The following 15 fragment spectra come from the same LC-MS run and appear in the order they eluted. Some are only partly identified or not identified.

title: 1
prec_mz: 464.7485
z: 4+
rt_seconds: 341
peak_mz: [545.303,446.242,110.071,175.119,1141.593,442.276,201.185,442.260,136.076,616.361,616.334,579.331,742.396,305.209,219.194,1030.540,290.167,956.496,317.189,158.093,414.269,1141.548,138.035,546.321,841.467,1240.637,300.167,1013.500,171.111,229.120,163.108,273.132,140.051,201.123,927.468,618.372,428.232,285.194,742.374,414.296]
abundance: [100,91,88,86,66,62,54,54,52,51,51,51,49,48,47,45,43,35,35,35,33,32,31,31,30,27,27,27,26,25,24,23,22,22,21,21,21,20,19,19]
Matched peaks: y1 +R (175.119) | y3 +AA (317.189) | y4 +E (446.242) | y5 +V (545.303) | y6 +A (616.334) | b1 +(+304.21)-H (442.276) | b2 +H (579.331) | b2++ (290.167) | b3 +Y (742.396) | b4 +V (841.467) | b5 +N(+0.98) (956.496) | b6 +G (1013.500) | b7 +Q (1141.548) | b8 +V (1240.637) | y1-NH3 (158.093) | y3-NH3 (300.167) | y4-H2O (428.232) | a1 (414.269) | int. VA (171.111) | int. VE-CO (201.123) | int. VE (229.120) | imm. H (110.071) | imm. Y (136.076)
Top candidate: (+304.21)-HHYVN(+0.98)GQVAVEAAR
Reliability: 90%
Competing matches: none
Elemental formula: C74[13C]7H126N25[15N]O24 | Calculated mass: 1854.9643 Da | Explained intensity: 64%

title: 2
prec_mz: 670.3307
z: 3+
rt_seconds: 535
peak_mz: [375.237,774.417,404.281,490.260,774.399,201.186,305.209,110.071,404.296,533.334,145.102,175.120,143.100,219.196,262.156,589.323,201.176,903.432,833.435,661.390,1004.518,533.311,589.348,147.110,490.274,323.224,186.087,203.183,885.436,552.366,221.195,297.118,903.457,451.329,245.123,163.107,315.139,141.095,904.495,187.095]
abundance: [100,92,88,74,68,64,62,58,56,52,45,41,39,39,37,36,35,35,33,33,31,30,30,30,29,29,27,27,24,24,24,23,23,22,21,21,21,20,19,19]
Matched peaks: y1 +R (175.120) | y2 +S (262.156) | y3 +I (375.237) | y4 +D (490.260) | y5 +V (589.323) | y7 +GQ (774.417) | y8 +E (903.457) | y9 +T (1004.518) | b1 +(+304.21)-V (404.281) | b2 +E (533.334) | b3 +Q (661.390) | b5 +GN(+0.98) (833.435) | y2-NH3 (245.123) | y8-H2O (885.436) | int. QG (186.087)
Top candidate: (+304.21)-VEQGN(+0.98)GN(+0.98)TEGQVDISR
Reliability: 80%
Competing matches: (+304.21)-VEQGN(+0.98)GNTEGQVDISR picked at isotope +1 [15%]
Deamidation and a 13C precursor both add about 1 Da.

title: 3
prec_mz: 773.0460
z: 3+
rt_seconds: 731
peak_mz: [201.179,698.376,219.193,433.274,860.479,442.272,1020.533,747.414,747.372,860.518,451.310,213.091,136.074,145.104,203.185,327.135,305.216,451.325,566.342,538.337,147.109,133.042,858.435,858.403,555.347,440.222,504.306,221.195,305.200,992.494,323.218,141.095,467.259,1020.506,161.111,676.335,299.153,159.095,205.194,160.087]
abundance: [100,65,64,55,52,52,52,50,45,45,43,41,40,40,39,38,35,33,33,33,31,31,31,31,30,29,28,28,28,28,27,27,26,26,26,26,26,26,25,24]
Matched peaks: y1 +K(+304.21) (451.325) | y3 +C(+57.02)S (698.376) | y4 +C(+57.02) (858.403) | b1 +(+304.21)-Q (433.274) | b2 +A (504.306) | b6 (860.479) | b7 +C(+57.02) (1020.506) | imm. C(cam) (133.042)
Top candidate: (+304.21)-QAN(+0.98)GALC(+57.02)PN(+0.98)NLC(+57.02)C(+57.02)SK(+304.21)
Reliability: 45%
Competing matches: (+304.21)-QAN(+0.98)GALC(+57.02)PNN(+0.98)LC(+57.02)C(+57.02)SK(+304.21) [40%]; (+304.21)-QAN(+0.98)GALC(+57.02)PNNLC(+57.02)C(+57.02)SK(+304.21) picked at isotope +1 [10%]

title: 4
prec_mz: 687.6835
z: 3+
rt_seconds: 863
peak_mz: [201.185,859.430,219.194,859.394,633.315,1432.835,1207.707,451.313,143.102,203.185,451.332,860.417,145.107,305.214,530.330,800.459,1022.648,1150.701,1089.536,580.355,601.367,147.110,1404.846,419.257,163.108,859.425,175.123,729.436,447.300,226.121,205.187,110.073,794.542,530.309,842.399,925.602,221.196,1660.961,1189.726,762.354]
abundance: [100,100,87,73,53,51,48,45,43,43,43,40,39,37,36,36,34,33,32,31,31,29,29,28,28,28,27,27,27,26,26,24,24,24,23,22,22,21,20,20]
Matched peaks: y5 (633.315) | y6 +E (762.354) | y7 +P (859.394) | b2 +(+304.21)-PQ (530.330) | b3 +A (601.367) | b5 +QA (800.459) | b8 +SSD (1089.536) | cleaved tag (305.214)
Top candidate: (+304.21)-PQAQASSDLPEGSQWR
Reliability: 90%
Competing matches: none
Elemental formula: C81[13C]7H137N26[15N]O30 | Calculated mass: 2060.0230 Da | Explained intensity: 21%

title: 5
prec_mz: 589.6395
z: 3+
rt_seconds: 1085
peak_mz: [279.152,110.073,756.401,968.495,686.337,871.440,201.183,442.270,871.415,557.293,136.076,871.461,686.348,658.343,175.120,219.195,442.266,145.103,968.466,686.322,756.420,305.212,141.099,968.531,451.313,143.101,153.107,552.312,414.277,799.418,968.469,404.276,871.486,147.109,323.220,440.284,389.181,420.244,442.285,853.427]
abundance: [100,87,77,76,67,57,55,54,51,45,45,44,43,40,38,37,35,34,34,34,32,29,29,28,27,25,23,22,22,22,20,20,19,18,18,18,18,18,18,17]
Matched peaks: y1 +R (175.120) | y4 +YIT (552.312) | y6 +GF (756.401) | y7 +N(+0.98) (871.440) | y8 +P (968.495) | b1 +(+304.21)-H (442.270) | b2 +D (557.293) | b2++ (279.152) | b3 +E (686.337) | b4 +L (799.418) | y7-H2O (853.427) | a1 (414.277) | a3 (658.343) | imm. H (110.073) | imm. Y (136.076) | cleaved tag (305.212)
Top candidate: (+304.21)-HDELPN(+0.98)GFYITR
Reliability: 90%
Competing matches: none
Elemental formula: C73[13C]7H119N20[15N]O24 | Calculated mass: 1765.8942 Da | Explained intensity: 53%

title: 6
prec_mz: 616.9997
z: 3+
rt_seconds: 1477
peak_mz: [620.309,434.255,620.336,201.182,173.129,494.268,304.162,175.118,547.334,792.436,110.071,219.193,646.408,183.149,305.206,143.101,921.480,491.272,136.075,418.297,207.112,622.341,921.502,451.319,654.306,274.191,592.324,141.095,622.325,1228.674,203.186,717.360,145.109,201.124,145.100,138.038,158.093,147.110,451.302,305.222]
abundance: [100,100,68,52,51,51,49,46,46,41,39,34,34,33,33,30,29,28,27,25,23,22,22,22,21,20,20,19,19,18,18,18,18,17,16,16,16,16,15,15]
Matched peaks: y1 +R (175.118) | y4 +FAT (494.268) | y5 +Q (622.325) | y7 +GI (792.436) | y8 +E (921.480) | y11 +PPI (1228.674) | b1 +(+304.21)-E (434.255) | b2 +G (491.272) | b3 +E (620.309) | b4 +P (717.360) | y1-NH3 (158.093) | a3 (592.324)
Top candidate: (+304.21)-EGEPPIEGIQFATR picked at isotope +1
Reliability: 99%
Competing matches: none
Elemental formula: C75[13C]7H130N21[15N]O26 | Calculated mass: 1846.9732 Da | Explained intensity: 38%

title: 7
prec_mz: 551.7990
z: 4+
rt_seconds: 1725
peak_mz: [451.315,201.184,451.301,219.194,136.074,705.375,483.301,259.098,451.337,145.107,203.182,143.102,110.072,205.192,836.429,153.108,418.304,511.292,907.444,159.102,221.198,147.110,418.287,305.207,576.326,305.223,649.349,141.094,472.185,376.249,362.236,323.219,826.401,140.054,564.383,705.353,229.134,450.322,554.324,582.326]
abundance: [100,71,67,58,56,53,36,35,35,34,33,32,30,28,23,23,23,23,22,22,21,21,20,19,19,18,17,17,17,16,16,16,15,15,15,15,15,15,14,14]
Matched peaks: y1 +K(+304.21) (451.315) | b1 +(+304.21)-A (376.249) | b3 +EA (576.326) | b4 +E (705.375) | b6 +MA (907.444) | imm. Y (136.074)
Top candidate: (+304.21)-AEAEMAQ(+0.98)VGAEYVVK(+304.21)
Reliability: 35%
Competing matches: (+304.21)-AEAEMAQVGAEYVVK(+304.21) picked at isotope +1 [25%]
Deamidation and a 13C precursor both add about 1 Da.

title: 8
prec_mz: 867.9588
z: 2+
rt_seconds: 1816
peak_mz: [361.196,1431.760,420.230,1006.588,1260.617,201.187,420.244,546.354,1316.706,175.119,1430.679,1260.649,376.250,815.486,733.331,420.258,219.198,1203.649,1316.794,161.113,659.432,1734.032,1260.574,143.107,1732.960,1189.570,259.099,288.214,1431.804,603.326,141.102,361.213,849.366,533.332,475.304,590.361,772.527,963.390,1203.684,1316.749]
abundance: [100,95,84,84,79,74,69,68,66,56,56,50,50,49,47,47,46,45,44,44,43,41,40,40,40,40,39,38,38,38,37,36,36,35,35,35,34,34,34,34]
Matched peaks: y1 +R (175.119) | y2 +W (361.196) | y5 +EQD (733.331) | y7 +N(+0.98)D (963.390) | y9 +LL (1189.570) | y10 +A (1260.574) | b1 +(+304.21)-A (376.250) | b3 +VA (546.354) | b4 +L (659.432) | b5 +L (772.527)
Top candidate: (+304.21)-AVALLN(+0.98)DEQDWR
Reliability: 65%
Competing matches: (+304.21)-AVALLNDEQDWR picked at isotope +1 [20%]
Deamidation and a 13C precursor both add about 1 Da.

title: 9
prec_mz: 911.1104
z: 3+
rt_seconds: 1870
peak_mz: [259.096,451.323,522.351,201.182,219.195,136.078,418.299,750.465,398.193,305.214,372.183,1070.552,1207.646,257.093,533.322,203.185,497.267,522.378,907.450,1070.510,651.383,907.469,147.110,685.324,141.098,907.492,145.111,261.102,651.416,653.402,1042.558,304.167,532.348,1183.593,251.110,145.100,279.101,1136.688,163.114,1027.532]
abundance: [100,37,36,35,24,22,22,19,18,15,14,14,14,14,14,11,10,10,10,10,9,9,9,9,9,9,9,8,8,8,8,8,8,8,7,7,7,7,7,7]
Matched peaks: y1 +K(+304.21) (451.323) | y2 +A (522.351) | y3 +M (653.402) | y6 +MEN (1027.532) | b1 +(+304.21)-L (418.299) | b2 +N(+0.98) (533.322) | b6 (907.469) | b7 +Y (1070.510) | b8 +I (1183.593) | imm. Y (136.078) | cleaved tag (305.214)
Top candidate: (+304.21)-LN(+0.98)ESTGYIDYDQMENMAK(+304.21)
Reliability: 95%
Competing matches: none
Elemental formula: C103[13C]14H183N27[15N]2O41S2 | Calculated mass: 2730.2978 Da | Explained intensity: 31%

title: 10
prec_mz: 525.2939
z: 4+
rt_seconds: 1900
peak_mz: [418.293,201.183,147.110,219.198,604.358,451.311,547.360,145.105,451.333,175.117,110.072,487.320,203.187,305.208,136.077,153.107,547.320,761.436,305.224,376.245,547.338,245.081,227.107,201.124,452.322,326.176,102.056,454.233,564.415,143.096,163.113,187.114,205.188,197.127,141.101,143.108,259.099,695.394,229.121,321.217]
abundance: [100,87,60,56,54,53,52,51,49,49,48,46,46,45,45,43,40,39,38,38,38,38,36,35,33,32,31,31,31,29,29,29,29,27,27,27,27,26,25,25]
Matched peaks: y1 +K(+304.21) (451.311) | y3 +ED (695.394) | b1 +(+304.21)-I (418.293) | b2 +E (547.338) | b4 +VD (761.436) | imm. E (102.056)
Top candidate: (+304.21)-IEVDVSNLDIEDK(+304.21) picked at isotope +1
Reliability: 40%
Competing matches: (+304.21)-IEVDVSN(+0.98)LDIEDK(+304.21) [15%]
Deamidation and a 13C precursor both add about 1 Da.

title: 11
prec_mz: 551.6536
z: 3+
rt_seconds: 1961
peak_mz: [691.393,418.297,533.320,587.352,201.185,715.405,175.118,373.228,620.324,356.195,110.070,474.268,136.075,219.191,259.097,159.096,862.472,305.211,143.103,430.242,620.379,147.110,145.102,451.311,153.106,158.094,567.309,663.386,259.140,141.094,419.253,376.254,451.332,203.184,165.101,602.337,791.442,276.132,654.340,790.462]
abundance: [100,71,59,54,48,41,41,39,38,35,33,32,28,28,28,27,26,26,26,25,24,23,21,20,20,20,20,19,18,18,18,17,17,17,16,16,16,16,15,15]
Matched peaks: y1 +R (175.118) | y4 +TPT (474.268) | y5 +L (587.352) | y6 +Q (715.405) | y7 +F (862.472) | b1 +(+304.21)-L (418.297) | b2 +D (533.320) | b4 +SA (691.393) | b5 +V (790.462) | y1-NH3 (158.094) | y2-NH3 (259.140) | y3-NH3 (356.195) | b3-H2O (602.337) | int. FQ (276.132) | cleaved tag (305.211)
Top candidate: (+304.21)-LDSAVFQLTPTR picked at isotope +1
Reliability: 99%
Competing matches: none
Elemental formula: C67[13C]7H122N19[15N]O22 | Calculated mass: 1650.9248 Da | Explained intensity: 49%

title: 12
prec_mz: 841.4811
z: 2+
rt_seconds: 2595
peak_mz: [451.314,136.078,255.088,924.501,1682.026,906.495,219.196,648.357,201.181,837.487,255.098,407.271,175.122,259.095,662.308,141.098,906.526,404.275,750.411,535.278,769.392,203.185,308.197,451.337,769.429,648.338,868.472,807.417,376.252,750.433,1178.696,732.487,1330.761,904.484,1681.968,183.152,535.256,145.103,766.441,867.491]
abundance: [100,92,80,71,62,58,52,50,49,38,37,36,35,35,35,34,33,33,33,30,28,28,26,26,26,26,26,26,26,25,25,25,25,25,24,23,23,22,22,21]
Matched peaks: b1 +(+304.21)-A (376.252) | b4 +NYL (766.441) | b5 +A (837.487) | b6 +S (924.501) | b10 (1330.761) | b6-H2O (906.495) | int. PPL (308.197) | imm. Y (136.078)
Top candidate: (+304.21)-ANYLASPPLVVAY
Reliability: 60%
Competing matches: none

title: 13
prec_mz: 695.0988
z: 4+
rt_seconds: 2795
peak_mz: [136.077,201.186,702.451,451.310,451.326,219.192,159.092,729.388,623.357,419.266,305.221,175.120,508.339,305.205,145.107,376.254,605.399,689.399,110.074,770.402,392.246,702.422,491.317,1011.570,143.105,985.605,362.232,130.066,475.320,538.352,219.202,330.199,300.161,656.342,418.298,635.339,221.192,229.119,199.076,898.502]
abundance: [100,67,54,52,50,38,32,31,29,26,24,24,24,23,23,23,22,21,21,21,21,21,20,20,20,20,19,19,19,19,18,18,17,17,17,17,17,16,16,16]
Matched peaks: y1 +K(+304.21) (451.326) | y9++ (635.339) | b1 +(+304.21)-N (419.266) | b3 +FG (623.357) | b6 +FQL (1011.570) | imm. Y (136.077) | imm. W (159.092)
Top candidate: (+304.21)-NFGFQLYMSDPSGNYGGWK(+304.21) picked at isotope +1
Reliability: 80%
Competing matches: none

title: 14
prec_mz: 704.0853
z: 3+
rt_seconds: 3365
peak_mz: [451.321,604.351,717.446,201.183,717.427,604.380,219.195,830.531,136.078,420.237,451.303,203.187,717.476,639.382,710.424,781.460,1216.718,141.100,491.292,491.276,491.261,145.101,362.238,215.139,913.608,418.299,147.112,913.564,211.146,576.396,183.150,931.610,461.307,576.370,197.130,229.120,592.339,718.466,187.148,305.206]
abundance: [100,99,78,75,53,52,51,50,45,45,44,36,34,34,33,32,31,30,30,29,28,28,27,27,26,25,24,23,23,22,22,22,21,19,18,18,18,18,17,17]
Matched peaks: y1 +K(+304.21) (451.321) | y3 +GM (639.382) | y4 +A (710.424) | y5 +A (781.460) | b1 +(+304.21)-D (420.237) | b2 +A (491.276) | b3 +L (604.351) | b4 +L (717.446) | b5 +I (830.531) | b9 (1216.718) | b6-H2O (913.564) | a3 (576.370) | int. IT-H2O (197.130) | int. IT (215.139) | int. IN(+0.98) (229.120)
Top candidate: (+304.21)-DALLITIN(+0.98)GIAAGMK(+304.21)
Reliability: 95%
Competing matches: none
Elemental formula: C80[13C]14H164N22[15N]2O27S | Calculated mass: 2109.2329 Da | Explained intensity: 45%

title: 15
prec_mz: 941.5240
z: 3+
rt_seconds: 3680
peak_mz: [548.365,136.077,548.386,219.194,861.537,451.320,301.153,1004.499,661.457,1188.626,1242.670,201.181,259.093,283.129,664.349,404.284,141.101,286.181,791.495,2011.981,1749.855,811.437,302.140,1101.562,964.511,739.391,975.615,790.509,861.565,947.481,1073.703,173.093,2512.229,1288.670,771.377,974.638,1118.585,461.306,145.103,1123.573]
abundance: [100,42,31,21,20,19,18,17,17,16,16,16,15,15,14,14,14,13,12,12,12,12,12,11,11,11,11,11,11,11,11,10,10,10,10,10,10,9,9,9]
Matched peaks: y1 +K(+304.21) (451.320) | y2 +P (548.365) | y3 +L (661.457) | y4 +E (790.509) | y5 +A (861.537) | y6 +I (974.638) | y7 +V (1073.703) | b2 +TA (173.093) | b3 +L (286.181) | b18 (1749.855)
Top candidate: TALVDAASVSSLMTTTEAVIAELPK(+304.21)
Reliability: 90%
Competing matches: none
Elemental formula: C116[13C]7H212N29[15N]O42S | Calculated mass: 2821.5301 Da | Explained intensity: 34%

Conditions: Species of origin: Arachis hypogaea. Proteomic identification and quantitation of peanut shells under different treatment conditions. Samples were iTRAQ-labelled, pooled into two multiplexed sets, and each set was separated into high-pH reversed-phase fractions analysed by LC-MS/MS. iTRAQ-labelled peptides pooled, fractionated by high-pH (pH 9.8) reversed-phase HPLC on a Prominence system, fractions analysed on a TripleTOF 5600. Sample conditions: run type: fraction series; material: shell; extract: high-pH reversed-phase peptide fraction; itraq channels: mixed treatment conditions. The protease used was trypsin. Note that the instrument was TripleTOF 5600.